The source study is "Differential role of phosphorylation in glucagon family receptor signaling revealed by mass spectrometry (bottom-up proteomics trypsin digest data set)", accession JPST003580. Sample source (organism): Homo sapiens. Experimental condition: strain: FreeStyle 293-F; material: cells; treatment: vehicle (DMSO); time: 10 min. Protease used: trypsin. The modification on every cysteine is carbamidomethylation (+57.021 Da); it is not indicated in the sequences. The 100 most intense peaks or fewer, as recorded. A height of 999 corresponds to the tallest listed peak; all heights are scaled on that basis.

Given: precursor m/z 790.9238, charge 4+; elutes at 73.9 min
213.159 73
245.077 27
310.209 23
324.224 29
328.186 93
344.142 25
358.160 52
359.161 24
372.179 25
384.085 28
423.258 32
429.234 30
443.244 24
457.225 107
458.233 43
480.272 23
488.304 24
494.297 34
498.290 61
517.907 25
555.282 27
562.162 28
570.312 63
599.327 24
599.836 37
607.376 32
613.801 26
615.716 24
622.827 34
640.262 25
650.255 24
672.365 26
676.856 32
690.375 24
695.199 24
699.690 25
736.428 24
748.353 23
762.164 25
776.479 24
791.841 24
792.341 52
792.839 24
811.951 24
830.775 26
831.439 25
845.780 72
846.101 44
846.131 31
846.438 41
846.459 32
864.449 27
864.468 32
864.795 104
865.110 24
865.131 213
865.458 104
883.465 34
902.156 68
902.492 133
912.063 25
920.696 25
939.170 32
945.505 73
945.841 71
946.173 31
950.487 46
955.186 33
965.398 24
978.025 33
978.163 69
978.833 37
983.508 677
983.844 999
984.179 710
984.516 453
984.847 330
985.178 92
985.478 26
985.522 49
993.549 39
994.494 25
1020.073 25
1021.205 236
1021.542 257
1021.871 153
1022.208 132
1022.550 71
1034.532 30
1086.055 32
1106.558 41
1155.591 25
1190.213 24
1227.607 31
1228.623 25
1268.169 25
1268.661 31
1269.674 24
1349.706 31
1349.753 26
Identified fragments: 983.844 is y25³⁺ M+1, 984.179 is y25³⁺ M+2, 983.508 is y25³⁺, 984.516 is y25³⁺ M+3, 1021.542 is y26³⁺ M+1, 1021.205 is y26³⁺, 1021.871 is y26³⁺ M+2, 902.492 is y23³⁺ M+1, 1022.208 is y26³⁺ M+3, 457.225 is b4, 328.186 is b3, 213.159 is b2, 902.156 is y23³⁺, 570.312 is b5, 358.160 is int. LDE, 993.549 is y8, 494.297 is y4, 423.258 is y3, 607.376 is y5, 864.468 is y22³⁺, 429.234 is a4, 1349.753 is y11, 830.775 is y21³⁺, 599.327 is b11²⁺, 736.428 is y6, 359.161 is int. LDE M+1
First choice: VLDELTLARADLEMQIENLKEELAYLK
Confidence: very strong, 99%
Chemical formula: C140H234N34O46S
Bond coverage: 13 of 26
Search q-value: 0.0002
From protein: Keratin, type I cytoskeletal 17 (KRT17, Q04695)
Taxon: Homo sapiens
Neutral mass: 3159.666 Da